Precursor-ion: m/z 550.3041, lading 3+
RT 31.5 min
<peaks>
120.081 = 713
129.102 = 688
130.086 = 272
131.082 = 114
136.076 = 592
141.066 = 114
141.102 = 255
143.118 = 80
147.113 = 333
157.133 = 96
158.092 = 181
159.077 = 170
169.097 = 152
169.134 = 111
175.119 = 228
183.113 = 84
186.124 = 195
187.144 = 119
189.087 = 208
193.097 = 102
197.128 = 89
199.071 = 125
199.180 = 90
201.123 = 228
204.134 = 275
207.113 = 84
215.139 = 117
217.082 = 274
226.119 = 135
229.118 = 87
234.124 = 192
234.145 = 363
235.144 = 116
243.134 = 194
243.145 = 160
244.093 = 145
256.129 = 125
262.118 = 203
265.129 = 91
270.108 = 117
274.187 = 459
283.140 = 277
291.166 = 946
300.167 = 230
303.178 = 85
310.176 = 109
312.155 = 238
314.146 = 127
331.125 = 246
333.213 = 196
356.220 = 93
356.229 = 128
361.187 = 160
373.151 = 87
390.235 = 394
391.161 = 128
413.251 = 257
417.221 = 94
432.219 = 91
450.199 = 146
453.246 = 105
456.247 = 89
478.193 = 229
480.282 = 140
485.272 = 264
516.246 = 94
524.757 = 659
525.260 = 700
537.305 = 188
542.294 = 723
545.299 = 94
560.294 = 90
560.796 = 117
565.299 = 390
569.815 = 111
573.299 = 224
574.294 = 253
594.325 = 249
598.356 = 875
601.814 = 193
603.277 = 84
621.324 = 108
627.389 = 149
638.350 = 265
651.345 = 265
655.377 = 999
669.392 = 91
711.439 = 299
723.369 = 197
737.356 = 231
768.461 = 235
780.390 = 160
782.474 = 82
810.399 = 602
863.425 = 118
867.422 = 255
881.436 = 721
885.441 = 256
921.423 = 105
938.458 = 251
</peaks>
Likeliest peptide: [Carbamidomethyl]-NKIELIASENFVSK (prob. 50%) / NK[Carbamidomethyl]IELIASENFVSK (prob. 25%)
Localization is not certain.
Observed mass: 1647.890 Da
Marked peaks (best match):
F immonium	120.081
y1-H2O	129.102
y1-NH3	130.086
y1	147.113
y2	234.145
b2-NH3	283.140
b2	300.167
int. SEN	331.125
y3	333.213
int. IEL	356.220
int. NFV	361.187
int. ENF-H2O	373.151
int. ENF	391.161
b3	413.251
y8-H2O^2	432.219
int. SENF	478.193
y4	480.282
b4	542.294
y10-H2O^2	545.299
y5	594.325
b5-NH3	638.350
b5	655.377
y6	723.369
b6	768.461
y7	810.399
y8-H2O	863.425
y8	881.436

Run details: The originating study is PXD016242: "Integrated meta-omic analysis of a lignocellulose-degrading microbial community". The sample: organism: SEM1b microbial consortium (Ruminiclostridium thermocellum, Coprothermobacter proteolyticus, Methanothermobacter thermautotrophicus and others); material: cells from culture; medium: spruce cellulose medium; time: 23 h. Digestion enzyme: trypsin. The measurements used Q Exactive as the mass spectrometer and HCD for fragmentation.